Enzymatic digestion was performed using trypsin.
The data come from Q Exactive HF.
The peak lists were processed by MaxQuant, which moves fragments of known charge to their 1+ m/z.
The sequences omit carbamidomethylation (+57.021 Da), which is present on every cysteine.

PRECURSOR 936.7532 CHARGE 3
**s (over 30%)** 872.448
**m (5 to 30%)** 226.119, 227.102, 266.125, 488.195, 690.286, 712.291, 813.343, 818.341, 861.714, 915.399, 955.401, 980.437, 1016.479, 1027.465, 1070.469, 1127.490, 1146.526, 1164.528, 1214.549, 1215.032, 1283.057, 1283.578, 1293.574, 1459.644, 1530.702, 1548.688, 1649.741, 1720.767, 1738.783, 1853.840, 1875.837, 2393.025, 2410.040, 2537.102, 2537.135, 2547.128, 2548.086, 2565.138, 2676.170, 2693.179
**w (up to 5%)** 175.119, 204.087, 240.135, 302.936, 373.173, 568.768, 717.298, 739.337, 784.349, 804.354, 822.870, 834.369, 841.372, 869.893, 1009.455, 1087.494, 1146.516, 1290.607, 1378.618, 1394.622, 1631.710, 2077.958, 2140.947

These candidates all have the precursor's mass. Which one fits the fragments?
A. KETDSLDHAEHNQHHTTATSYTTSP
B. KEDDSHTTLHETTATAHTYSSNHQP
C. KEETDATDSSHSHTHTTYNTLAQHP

B, namely KEDDSHTTLHETTATAHTYSSNHQP.

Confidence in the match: secure, 99%
Identified fragments:
- 1070.47: y(9)
- 822.87: y(15)^2
- 373.17: b(3)
- 488.20: b(4)
- 712.29: b(6)
- 813.34: b(7)
- 1027.47: b(9)
- 1164.53: b(10)
- 1293.57: b(11)
- 1394.62: b(12)
- 834.37: b(15)^2
- 1738.78: b(16)
- 869.89: b(16)^2
- 1875.84: b(17)
- 1214.55: b(22)^2
- 2565.14: b(23)
- 1283.06: b(23)^2
- 2693.18: b(24)
- 226.12: y(2)-H2O
- 227.10: y(2)-NH3
- 915.40: y(8)-H2O
- 240.14: b(2)-H2O
- 1009.46: b(9)-H2O
- 1146.52: b(10)-H2O
- 739.34: b(13)-H2O^2
- 1548.69: b(14)-H2O
- 1649.74: b(15)-H2O
- 1720.77: b(16)-H2O
- 980.44: b(18)-NH3^2
- 2410.04: b(22)-H2O
- 2547.13: b(23)-H2O
- 2548.09: b(23)-NH3
- 2676.17: b(24)-NH3
- 2537.14: a(23)
- 266.13: internal HQ